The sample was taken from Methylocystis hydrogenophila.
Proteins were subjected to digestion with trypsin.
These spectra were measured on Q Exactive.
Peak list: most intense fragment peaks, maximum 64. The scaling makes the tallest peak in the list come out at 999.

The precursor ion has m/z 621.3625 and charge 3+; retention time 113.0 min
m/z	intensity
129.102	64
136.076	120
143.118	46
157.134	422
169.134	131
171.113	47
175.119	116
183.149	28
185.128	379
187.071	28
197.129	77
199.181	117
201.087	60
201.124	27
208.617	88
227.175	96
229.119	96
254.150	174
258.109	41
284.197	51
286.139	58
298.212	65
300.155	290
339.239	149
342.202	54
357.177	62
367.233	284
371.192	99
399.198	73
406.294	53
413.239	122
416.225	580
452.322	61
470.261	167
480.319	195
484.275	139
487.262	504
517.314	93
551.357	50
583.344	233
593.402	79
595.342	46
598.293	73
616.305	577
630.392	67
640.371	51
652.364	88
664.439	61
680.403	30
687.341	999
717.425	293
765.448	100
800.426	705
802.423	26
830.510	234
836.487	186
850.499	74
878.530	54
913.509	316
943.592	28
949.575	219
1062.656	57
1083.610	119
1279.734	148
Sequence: ALLDAVPVGIIIAEAPSGR (99%)
Modified residues: none; Formula: C84H144N22O25; Monoisotopic mass: 1861.0673 Da; Error: -0.9 ppm; Explained intensity: 77%; Bond coverage: 15 of 18
Annotated peaks:
m/z 143.118: internal AV-CO
m/z 157.134: a_2
m/z 169.134: internal VP-CO
m/z 171.113: internal AV
m/z 175.119: y_1
m/z 185.128: b_2
m/z 197.129: internal VP
m/z 199.181: internal LL-CO
m/z 201.087: internal AE
m/z 201.124: internal LD-CO
m/z 208.617: y_4++
m/z 227.175: internal LL
m/z 229.119: internal LD
m/z 254.150: internal PVG
m/z 284.197: internal GII
m/z 286.139: internal DAV
m/z 298.212: b_3
m/z 342.202: internal LLD
m/z 367.233: internal AVPV
m/z 399.198: y_4-NH3
m/z 413.239: b_4
m/z 416.225: y_4
m/z 480.319: internal PVGII
m/z 484.275: b_5
m/z 487.262: y_5
m/z 583.344: b_6
m/z 593.402: internal PVGIII
m/z 598.293: y_6-H2O
m/z 616.305: y_6
m/z 640.371: y_13++
m/z 680.403: b_7
m/z 687.341: y_7
m/z 800.426: y_8
m/z 836.487: b_9
m/z 913.509: y_9
m/z 949.575: b_10
m/z 1062.656: b_11
m/z 1083.610: y_11
m/z 1279.734: y_13
Probable co-eluting peptide: ADLLLSIIASAR, charge 2, m/z 621.87; its peaks: b_2 187.071, b_3 300.155, y_6 630.392, y_7 717.425, y_8 830.510, y_9 943.592